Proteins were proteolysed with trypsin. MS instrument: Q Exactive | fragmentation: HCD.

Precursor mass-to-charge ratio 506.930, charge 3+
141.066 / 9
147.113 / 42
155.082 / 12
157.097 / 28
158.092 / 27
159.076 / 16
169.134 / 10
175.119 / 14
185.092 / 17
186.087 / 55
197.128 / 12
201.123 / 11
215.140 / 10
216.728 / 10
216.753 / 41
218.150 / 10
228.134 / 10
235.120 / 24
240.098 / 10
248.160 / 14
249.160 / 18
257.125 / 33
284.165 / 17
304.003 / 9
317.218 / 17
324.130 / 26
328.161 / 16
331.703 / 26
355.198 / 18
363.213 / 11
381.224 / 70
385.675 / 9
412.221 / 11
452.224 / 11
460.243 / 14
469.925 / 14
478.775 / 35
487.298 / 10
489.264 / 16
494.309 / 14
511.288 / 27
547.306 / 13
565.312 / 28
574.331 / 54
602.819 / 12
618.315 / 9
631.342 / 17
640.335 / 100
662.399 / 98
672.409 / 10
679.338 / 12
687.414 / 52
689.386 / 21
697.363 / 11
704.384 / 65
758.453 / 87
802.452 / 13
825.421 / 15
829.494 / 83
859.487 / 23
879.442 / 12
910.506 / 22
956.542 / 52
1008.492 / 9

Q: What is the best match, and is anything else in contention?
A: SPVAGVEGC[+57.0215]PALPHK
How sure: high

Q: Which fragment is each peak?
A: 147.11 (y1), 381.22 (y3), 494.31 (y4), 662.40 (y6), 331.70 (y6^2), 879.44 (y8), 1008.49 (y9), 618.32 (y12^2), 185.09 (b2), 284.17 (b3), 355.20 (b4), 412.22 (b5), 511.29 (b6), 640.34 (b7), 363.21 (y3-18), 679.34 (b8-18), 157.10 (a2), 228.13 (internal VAG)
Probably co-isolated: NAAALSQALR, 2+, precursor 507.79. Ions: 175.12 (y1), 186.09 (b2), 257.13 (b3), 328.16 (b4), 487.30 (y4), 574.33 (y5), 687.41 (y6), 758.45 (y7), 829.49 (y8)